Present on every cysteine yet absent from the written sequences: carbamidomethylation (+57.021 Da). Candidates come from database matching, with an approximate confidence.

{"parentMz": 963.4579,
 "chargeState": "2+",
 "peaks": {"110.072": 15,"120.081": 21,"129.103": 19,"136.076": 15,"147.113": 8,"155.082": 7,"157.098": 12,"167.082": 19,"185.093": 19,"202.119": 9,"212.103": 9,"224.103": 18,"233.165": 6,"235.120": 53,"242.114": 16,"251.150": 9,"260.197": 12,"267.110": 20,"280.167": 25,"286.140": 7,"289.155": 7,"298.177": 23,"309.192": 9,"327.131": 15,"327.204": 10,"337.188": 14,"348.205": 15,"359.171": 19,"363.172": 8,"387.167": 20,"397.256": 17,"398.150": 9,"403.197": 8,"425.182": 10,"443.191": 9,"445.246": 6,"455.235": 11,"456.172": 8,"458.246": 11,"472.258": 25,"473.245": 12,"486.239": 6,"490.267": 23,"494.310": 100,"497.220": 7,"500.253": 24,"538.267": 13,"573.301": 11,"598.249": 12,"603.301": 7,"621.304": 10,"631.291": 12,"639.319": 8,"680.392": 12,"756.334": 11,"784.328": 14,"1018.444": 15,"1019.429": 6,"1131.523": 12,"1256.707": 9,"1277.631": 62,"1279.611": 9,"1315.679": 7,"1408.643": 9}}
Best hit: YGPSLMPGGDEAAWPHIK 0.90
Mods: none
Elemental formula: C88H128N22O25S
Monoisotopic mass: 1924.9142 Da
Error: -6.7 ppm
Matched intensity: 46%
Bond coverage: 6 of 17
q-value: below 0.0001
Taxon: Neurospora crassa
Measured neutral mass: 1924.901 Da
Stretches of unproven order: Y1-M6, P7-A13
Marked peaks: y1 at 147.113; y2 at 260.197; y3 at 397.256; y4 at 494.310; y5 at 680.392; y12 at 1277.631; y12^2 at 639.319; y1-H2O at 129.103; b4-H2O at 387.167; b5-H2O at 500.253; b6-H2O at 631.291; internal-PGG at 212.103; internal-GPS-H2O at 224.103; internal-GPS at 242.114; internal-PSL-H2O at 280.167; internal-PSL at 298.177; internal-PGGD at 327.131; internal-PHI at 348.205; internal-PGGDE at 456.172; immonium H at 110.072; immonium Y at 136.076

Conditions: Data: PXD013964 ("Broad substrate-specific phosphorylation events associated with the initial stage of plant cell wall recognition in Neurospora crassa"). Sample species: Neurospora crassa. Sample details: strain: FGSC 2489; genotype: wild type; medium: Vogel's salts, pre-grown on 2% sucrose; treatment: D-xylose; dose: 2 mM; time: 2 minute. Proteins were digested with trypsin. Acquisition was done on Q Exactive.